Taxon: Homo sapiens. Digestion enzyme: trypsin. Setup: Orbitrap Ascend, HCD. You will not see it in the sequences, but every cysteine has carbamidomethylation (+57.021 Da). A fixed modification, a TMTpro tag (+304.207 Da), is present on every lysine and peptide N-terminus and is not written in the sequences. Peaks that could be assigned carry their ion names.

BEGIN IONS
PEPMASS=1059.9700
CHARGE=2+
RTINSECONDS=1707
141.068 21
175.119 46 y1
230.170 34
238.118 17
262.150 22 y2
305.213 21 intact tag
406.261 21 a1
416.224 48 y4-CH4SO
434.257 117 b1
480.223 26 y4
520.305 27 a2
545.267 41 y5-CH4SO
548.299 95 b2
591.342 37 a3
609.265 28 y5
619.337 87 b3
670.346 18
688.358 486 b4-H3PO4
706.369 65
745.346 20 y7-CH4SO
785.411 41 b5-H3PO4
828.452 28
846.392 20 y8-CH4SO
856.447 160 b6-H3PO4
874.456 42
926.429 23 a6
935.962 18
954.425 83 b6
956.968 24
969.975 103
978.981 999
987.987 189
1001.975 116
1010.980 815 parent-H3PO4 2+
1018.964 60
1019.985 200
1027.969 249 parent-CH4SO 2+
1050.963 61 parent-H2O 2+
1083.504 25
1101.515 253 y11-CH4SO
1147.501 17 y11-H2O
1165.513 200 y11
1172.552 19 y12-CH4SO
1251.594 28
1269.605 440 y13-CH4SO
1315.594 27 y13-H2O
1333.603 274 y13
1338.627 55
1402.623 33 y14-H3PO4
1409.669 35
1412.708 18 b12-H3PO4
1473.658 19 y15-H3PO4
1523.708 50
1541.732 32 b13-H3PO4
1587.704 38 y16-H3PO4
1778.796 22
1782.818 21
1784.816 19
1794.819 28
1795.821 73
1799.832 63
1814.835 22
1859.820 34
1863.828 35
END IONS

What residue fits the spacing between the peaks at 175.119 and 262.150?
The observed gap, 87.031, agrees with the residue mass of serine (S), 87.032.

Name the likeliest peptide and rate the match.
1. ENAS(+79.97)PAPGTTAEEAM(+15.99)SR (confidence 0.99)